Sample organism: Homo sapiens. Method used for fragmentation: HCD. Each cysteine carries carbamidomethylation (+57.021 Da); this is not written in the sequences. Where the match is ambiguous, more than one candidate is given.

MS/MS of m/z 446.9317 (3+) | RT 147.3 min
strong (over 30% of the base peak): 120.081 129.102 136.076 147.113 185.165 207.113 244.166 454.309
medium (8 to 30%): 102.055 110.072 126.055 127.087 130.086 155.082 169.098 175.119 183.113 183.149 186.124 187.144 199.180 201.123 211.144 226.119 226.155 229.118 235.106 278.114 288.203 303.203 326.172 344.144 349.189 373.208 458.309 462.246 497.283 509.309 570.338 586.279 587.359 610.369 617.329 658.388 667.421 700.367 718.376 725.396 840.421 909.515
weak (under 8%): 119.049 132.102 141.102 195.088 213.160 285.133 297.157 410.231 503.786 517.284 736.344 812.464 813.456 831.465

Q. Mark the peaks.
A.
m/z 147.113: y1
m/z 244.166: y2
m/z 667.421: y6
m/z 213.160: b2
m/z 509.309: b6
m/z 129.102: y1-18
m/z 130.086: y1-17
m/z 226.155: y2-18
m/z 813.456: y7-17
m/z 185.165: a2
m/z 226.119: int. GPA
m/z 297.157: int. GPAA
m/z 136.076: Y immonium

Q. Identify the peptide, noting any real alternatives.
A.
* VLGPAAYNVPLPK (very strong, 99%)

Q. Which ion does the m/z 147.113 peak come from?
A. It is y1 at m/z 147.113: the last residue (K), charge 1+.

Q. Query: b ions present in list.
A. b2 and b6.